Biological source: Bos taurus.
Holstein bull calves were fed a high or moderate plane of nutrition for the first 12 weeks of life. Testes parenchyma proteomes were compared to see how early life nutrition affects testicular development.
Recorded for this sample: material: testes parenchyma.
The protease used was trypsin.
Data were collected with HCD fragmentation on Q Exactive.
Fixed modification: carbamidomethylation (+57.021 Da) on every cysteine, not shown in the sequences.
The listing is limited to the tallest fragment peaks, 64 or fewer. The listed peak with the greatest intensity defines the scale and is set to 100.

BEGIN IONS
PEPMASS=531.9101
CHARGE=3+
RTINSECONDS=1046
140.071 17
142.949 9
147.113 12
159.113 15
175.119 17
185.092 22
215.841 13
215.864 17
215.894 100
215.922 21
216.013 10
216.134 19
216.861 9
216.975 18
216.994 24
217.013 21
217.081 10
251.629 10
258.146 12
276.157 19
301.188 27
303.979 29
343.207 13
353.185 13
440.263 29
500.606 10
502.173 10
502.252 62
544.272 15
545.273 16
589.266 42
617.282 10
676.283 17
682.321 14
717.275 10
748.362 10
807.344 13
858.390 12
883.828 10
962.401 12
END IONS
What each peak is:
* 502.25 = y4
* 589.27 = y10^2
* 276.16 = y2
* 682.32 = y12^2
* 962.40 = y8
* 147.11 = y1
* 858.39 = b8-H2O
* 258.15 = y2-H2O
* 251.63 = y4^2
* 617.28 = y5
Candidate: ETSVSKEDTDPEEK [0.99]
Mods: none
Protein: PC4 and SFRS1-interacting protein (PSIP1, Q8MJG1)
Neutral mass: 1592.708 Da
Order taken from the database: E1-T2, S3-V4, S5-K6, E7-T9, P11-E12